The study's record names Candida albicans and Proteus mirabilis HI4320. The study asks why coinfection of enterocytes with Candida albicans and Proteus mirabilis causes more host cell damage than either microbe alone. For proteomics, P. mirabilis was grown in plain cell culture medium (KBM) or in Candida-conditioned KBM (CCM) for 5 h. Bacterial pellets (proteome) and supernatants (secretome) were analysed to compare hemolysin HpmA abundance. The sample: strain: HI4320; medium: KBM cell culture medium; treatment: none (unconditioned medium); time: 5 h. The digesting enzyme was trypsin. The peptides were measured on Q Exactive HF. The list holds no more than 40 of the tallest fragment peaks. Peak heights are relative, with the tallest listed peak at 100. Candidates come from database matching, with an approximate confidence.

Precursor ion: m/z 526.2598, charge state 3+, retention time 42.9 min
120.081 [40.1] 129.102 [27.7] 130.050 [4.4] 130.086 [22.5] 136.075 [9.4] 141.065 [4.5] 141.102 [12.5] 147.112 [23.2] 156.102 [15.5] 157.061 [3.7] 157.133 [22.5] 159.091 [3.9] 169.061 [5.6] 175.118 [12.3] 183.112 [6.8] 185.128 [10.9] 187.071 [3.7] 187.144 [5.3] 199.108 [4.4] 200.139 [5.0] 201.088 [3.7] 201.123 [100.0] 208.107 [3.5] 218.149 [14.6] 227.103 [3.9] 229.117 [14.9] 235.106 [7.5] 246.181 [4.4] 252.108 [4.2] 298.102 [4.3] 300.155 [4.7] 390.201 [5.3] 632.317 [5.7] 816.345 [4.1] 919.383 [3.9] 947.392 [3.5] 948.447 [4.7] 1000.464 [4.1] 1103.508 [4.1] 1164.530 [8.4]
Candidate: DIALSEAERENMAK (0.90)
Formula: C64H109N19O25S
Calculated mass: 1575.7563 Da
Bonds covered: 6 of 13
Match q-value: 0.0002
Peaks accounted for:
y1-H2O: 129.102
y1-NH3: 130.086
y1: 147.112
internal IA-CO: 157.133
internal IA: 185.128
y2-H2O: 200.139
internal EA: 201.088
a2: 201.123
y2: 218.149
b2: 229.117
b3: 300.155
y8: 948.447
y10: 1164.530